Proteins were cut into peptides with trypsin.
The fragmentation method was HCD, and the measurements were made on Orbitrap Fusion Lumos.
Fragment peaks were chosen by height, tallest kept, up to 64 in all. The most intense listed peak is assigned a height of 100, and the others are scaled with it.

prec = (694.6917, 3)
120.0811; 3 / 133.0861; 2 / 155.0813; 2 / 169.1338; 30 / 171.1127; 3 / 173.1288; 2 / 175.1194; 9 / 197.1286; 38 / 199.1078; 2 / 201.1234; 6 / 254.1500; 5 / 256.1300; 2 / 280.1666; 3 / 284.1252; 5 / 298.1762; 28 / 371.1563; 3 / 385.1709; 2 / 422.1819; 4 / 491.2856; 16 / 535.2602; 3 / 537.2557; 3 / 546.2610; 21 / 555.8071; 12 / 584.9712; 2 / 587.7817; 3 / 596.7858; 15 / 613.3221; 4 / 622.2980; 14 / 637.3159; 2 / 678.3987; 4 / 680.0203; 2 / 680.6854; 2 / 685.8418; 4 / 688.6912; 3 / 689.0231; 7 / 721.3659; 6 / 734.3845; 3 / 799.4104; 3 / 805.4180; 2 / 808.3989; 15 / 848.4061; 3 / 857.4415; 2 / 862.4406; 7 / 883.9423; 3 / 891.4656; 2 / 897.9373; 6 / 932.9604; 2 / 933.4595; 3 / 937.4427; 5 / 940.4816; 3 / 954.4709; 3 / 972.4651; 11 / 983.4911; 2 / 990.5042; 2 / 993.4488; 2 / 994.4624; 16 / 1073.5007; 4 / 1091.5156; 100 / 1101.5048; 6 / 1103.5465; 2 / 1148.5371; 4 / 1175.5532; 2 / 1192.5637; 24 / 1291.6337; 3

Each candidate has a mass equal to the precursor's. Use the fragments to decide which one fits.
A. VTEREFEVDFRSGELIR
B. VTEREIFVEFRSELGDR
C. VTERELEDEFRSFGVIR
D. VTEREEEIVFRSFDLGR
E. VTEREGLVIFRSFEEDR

The answer is C, VTERELEDEFRSFGVIR. Series b and y, matched ions: 6 for A, 4 for B, 13 for C, 4 for D and 4 for E.

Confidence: 99%
Fragment assignments:
- y8 2+, 491.2856
- y9 2+, 555.8071
- b8, 972.4651
- y1, 175.1194
- precursor-NH3 3+, 689.0231
- b2, 201.1234
- b9, 1101.5048
- b15 2+, 897.9373
- y6, 678.3987
- y10 2+, 613.3221
- precursor-H2O 3+, 688.6912
- imm F, 120.0811
- y15-NH3 2+ isotope, 933.4595
- b16 2+, 954.4709
- y12 2+, 734.3845
- b14 2+, 848.4061
- b7, 857.4415
- y15-NH3 2+, 932.9604
- y16-NH3 2+, 983.4911
- y14 3+, 584.9712
- a2, 173.1288